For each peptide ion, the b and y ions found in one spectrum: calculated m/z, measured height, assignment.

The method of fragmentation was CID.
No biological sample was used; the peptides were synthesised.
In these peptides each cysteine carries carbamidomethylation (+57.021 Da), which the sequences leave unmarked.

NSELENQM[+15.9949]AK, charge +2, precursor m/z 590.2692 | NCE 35
BEGIN PEAKS
202.082 : 10 = b2
218.150 : 2 = y2
331.125 : 28 = b3
365.185 : 10 = y3
425.210 : 5 = y7^2
444.209 : 14 = b4
489.732 : 3 = y8^2
493.244 : 10 = y4
533.248 : 10 = y9^2
573.251 : 90 = b5
607.287 : 47 = y5
736.329 : 49 = y6
815.353 : 2 = b7
849.413 : 100 = y7
978.456 : 3 = y8
1033.426 : 3 = b9
END PEAKS

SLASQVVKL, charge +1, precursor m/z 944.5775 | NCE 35
BEGIN PEAKS
272.160 : 4 = b3
359.265 : 13 = y3
458.334 : 21 = y4
487.251 : 19 = b5
586.320 : 100 = b6
673.424 : 26 = y6
685.388 : 77 = b7
744.461 : 23 = y7
813.483 : 30 = b8
END PEAKS

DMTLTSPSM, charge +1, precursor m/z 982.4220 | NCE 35
BEGIN PEAKS
334.143 : 24 = y3
348.122 : 3 = b3
421.175 : 37 = y4
461.206 : 5 = b4
522.223 : 23 = y5
562.254 : 10 = b5
635.307 : 15 = y6
649.286 : 100 = b6
736.355 : 29 = y7
746.339 : 11 = b7
833.371 : 32 = b8
867.395 : 10 = y8
END PEAKS

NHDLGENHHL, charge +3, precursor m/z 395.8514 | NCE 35
BEGIN PEAKS
132.102 : 6 = y1
203.614 : 2 = y3^2
252.109 : 23 = b2
260.635 : 27 = y4^2
269.161 : 8 = y2
325.156 : 4 = y5^2
333.646 : 2 = b6^2
353.667 : 9 = y6^2
367.136 : 20 = b3
390.667 : 100 = b7^2
406.220 : 5 = y3
410.209 : 40 = y7^2
459.197 : 7 = b8^2
467.723 : 44 = y8^2
480.220 : 8 = b4
520.263 : 21 = y4
527.726 : 32 = b9^2
536.252 : 16 = y9^2
537.242 : 17 = b5
649.305 : 6 = y5
666.284 : 9 = b6
706.327 : 4 = y6
917.386 : 2 = b8
END PEAKS

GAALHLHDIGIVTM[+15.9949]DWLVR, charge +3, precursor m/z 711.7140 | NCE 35
BEGIN PEAKS
274.187 : 14 = y2
313.187 : 1 = b4
350.698 : 2 = b7^2
387.271 : 14 = y3
408.212 : 8 = b8^2
418.210 : 2 = y6^2
450.246 : 6 = b5
464.754 : 15 = b9^2
468.734 : 18 = y7^2
493.264 : 42 = b10^2
518.268 : 22 = y8^2
549.806 : 52 = b11^2
563.330 : 6 = b6
573.351 : 11 = y4
574.810 : 9 = y9^2
599.341 : 100 = b12^2
603.321 : 4 = y10^2
649.864 : 36 = b13^2
659.863 : 5 = y11^2
688.378 : 23 = y5
700.389 : 15 = b7
723.382 : 9 = b14^2
780.896 : 22 = b15^2
785.906 : 1 = y13^2
815.416 : 8 = b8
835.413 : 26 = y6
842.448 : 4 = y14^2
873.935 : 27 = b16^2
910.977 : 10 = y15^2
928.500 : 9 = b9
930.477 : 37 = b17^2
936.461 : 72 = y7
967.519 : 4 = y16^2
980.011 : 67 = b18^2
985.521 : 9 = b10
1003.038 : 8 = y17^2
1035.529 : 40 = y8
1098.605 : 21 = b11
1148.613 : 2 = y9
1197.674 : 10 = b12
1205.635 : 7 = y10
END PEAKS

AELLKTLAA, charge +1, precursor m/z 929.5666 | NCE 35
BEGIN PEAKS
314.171 : 9 = b3
427.255 : 11 = b4
503.319 : 6 = y5
555.350 : 8 = b5
616.403 : 4 = y6
656.398 : 23 = b6
729.487 : 5 = y7
769.482 : 56 = b7
840.519 : 100 = b8
858.529 : 1 = y8
END PEAKS

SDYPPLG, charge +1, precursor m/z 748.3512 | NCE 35
BEGIN PEAKS
286.176 : 7 = y3
383.229 : 100 = y4
463.182 : 7 = b4
546.292 : 26 = y5
560.235 : 1 = b5
673.319 : 45 = b6
END PEAKS

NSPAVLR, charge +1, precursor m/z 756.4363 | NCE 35
BEGIN PEAKS
288.203 : 15 = y2
299.135 : 8 = b3
370.172 : 58 = b4
387.271 : 7 = y3
458.309 : 8 = y4
469.241 : 47 = b5
555.361 : 100 = y5
582.325 : 25 = b6
642.393 : 27 = y6
END PEAKS

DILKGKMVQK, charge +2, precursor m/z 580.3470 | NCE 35
BEGIN PEAKS
229.118 : 26 = b2
275.171 : 8 = y2
342.202 : 11 = b3
374.240 : 8 = y3
409.749 : 25 = y7^2
443.265 : 2 = b8^2
466.292 : 74 = y8^2
470.297 : 4 = b4
505.280 : 13 = y4
507.294 : 11 = b9^2
522.834 : 45 = y9^2
527.319 : 8 = b5
633.375 : 6 = y5
655.414 : 9 = b6
690.397 : 100 = y6
786.454 : 8 = b7
818.492 : 42 = y7
885.523 : 23 = b8
931.576 : 15 = y8
1013.581 : 26 = b9
END PEAKS

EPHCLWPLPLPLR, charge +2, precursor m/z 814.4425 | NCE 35
BEGIN PEAKS
385.256 : 3 = y3
595.393 : 6 = y5
637.276 : 1 = b5
670.845 : 7 = b11^2
701.395 : 73 = y11^2
749.921 : 16 = y12^2
805.529 : 100 = y7
823.356 : 2 = b6
991.609 : 6 = y8
1033.492 : 1 = b8
1104.693 : 3 = y9
1264.724 : 2 = y10
END PEAKS

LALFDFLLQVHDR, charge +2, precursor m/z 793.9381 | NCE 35
BEGIN PEAKS
290.146 : 13 = y2
298.213 : 8 = b3
384.212 : 1 = y6^2
427.205 : 50 = y3
445.281 : 6 = b4
514.288 : 9 = y8^2
526.273 : 64 = y4
560.308 : 31 = b5
571.801 : 9 = y9^2
645.336 : 47 = y10^2
654.332 : 87 = y5
701.878 : 80 = y11^2
706.882 : 2 = b12^2
707.376 : 26 = b6
737.396 : 17 = y12^2
767.416 : 100 = y6
820.460 : 30 = b7
880.500 : 55 = y7
933.544 : 20 = b8
1027.568 : 62 = y8
1061.603 : 16 = b9
1142.595 : 58 = y9
1160.671 : 17 = b10
1289.664 : 22 = y10
1297.730 : 18 = b11
1402.748 : 4 = y11
1412.757 : 17 = b12
END PEAKS

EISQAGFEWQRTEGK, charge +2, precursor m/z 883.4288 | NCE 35
BEGIN PEAKS
434.225 : 6 = y4
529.262 : 6 = b5
586.283 : 6 = b6
590.326 : 31 = y5
619.302 : 6 = y10^2
654.820 : 11 = y11^2
718.384 : 33 = y6
733.352 : 3 = b7
762.365 : 100 = y13^2
810.376 : 8 = b14^2
818.908 : 42 = y14^2
862.394 : 6 = b8
904.464 : 50 = y7
1033.506 : 42 = y8
1048.473 : 3 = b9
1176.532 : 3 = b10
1180.575 : 28 = y9
1237.596 : 75 = y10
1308.633 : 33 = y11
1332.633 : 14 = b11
1433.681 : 8 = b12
1523.724 : 8 = y13
1562.723 : 44 = b13
1619.745 : 8 = b14
END PEAKS

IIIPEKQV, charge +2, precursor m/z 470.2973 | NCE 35
BEGIN PEAKS
227.175 : 57 = b2
340.259 : 44 = b3
357.213 : 18 = y6^2
411.758 : 11 = b7^2
437.312 : 2 = b4
600.335 : 100 = y5
694.450 : 3 = b6
713.419 : 49 = y6
822.508 : 8 = b7
END PEAKS